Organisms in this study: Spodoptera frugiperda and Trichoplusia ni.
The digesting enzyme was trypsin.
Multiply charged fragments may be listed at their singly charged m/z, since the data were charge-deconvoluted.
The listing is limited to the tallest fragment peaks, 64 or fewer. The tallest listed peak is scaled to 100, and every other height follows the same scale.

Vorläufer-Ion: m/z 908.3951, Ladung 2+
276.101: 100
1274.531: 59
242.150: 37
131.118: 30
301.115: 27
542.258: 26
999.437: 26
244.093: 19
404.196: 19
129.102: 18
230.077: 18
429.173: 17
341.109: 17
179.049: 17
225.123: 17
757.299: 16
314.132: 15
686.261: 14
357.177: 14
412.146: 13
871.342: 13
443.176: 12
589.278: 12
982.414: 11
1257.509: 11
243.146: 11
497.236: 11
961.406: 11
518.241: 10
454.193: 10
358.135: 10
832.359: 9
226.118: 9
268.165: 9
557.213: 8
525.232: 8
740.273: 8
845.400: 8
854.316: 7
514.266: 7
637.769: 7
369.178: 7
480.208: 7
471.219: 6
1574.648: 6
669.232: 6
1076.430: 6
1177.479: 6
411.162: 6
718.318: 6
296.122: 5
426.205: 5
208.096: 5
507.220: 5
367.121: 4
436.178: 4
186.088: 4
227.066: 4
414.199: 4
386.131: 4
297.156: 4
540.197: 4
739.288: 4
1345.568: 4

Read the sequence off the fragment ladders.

At charge 2+, a precursor m/z of 908.3951 gives a neutral mass of 1814.776 Da.

y series | from C-terminus | start H2O + H+ (19.018):
y1 179.049: +160.031 = C(+57.02)
y2 276.101: +97.052 = P
y3 404.196: +128.095 = K
y4 518.241: +114.045 = N
y5 589.278: +71.037 = A
y6 718.318: +129.040 = E
y7 832.359: +114.041 = N
y8 961.406: +129.047 = E
y9 1076.430: +115.024 = D
y10 1177.479: +101.049 = T
y11 1274.531: +97.052 = P
y12 1345.568: +71.037 = A
y14 1574.648: +229.080 = a gap that may be D + N (this step gives no order)
Delta mass, final y ion to intact peptide (MH+): 241.13 = a gap that may be L/I + Q (this step gives no order)

b series, read from the N-terminus, starting from a proton (1.007):
b2 242.150: +241.143 = a gap that may be L/I + Q (this step gives no order)
b3 357.177: +115.027 = D
b4 471.219: +114.042 = N
b5 542.258: +71.039 = A

Combined: <241.143>DNAPTDENEANKPC[+57.0215]. These steps give only the mass of each gap.

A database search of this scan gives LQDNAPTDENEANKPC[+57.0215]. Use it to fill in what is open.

The gap of 241.143 is LQ, calculated 241.143.
Total: 1814.774 Da calculated, 1814.776 Da from the precursor.

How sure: 0.99
Peak labels: 179.049 [y1]; 276.101 [y2]; 404.196 [y3]; 518.241 [y4]; 589.278 [y5]; 718.318 [y6]; 832.359 [y7]; 961.406 [y8]; 1076.430 [y9]; 1177.479 [y10]; 1274.531 [y11]; 637.769 [y11++]; 1345.568 [y12]; 1574.648 [y14]; 242.150 [b2]; 357.177 [b3]; 471.219 [b4]; 542.258 [b5]; 1257.509 [y11-NH3]; 225.123 [b2-NH3]; 454.193 [b4-NH3]; 525.232 [b5-NH3]; 514.266 [a5]; 186.088 [int NA]; 230.077 [int DN]; 243.146 [int NK]; 244.093 [int QD]; 296.122 [int PTD-H2O]; 301.115 [int DNA]; 314.132 [int PTD]; 358.135 [int QDN]; 429.173 [int QDNA]; 443.176 [int PTDE]; 686.261 [int PTDENE]